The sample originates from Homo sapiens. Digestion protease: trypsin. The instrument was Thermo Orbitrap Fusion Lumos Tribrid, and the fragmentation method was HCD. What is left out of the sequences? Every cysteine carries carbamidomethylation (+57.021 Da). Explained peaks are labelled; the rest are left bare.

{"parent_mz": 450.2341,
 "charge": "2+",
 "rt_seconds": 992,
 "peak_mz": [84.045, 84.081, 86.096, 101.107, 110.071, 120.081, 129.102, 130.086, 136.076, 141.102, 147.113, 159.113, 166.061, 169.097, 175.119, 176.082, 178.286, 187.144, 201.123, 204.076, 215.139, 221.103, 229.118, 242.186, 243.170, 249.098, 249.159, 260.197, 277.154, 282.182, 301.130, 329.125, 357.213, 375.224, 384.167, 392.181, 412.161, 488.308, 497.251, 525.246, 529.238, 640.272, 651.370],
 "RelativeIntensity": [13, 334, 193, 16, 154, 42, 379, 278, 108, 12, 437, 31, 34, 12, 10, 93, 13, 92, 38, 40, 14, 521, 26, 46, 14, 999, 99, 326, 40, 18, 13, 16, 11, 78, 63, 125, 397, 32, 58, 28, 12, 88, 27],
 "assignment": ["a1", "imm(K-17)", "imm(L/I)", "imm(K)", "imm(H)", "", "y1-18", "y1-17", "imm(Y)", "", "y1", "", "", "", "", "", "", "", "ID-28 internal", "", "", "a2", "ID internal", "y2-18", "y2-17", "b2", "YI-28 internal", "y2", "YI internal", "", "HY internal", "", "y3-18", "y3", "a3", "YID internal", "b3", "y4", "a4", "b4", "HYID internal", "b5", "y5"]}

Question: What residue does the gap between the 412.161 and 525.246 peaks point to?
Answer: They sit 113.085 apart, and that matches leucine or isoleucine (L/I) (residue mass 113.084).

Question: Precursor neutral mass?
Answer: That works out to 898.454 Da: (m/z − 1.00728) × 2.

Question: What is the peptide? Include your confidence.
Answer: [Gln->pyro-Glu]-QHYIDLK (prob. 99%)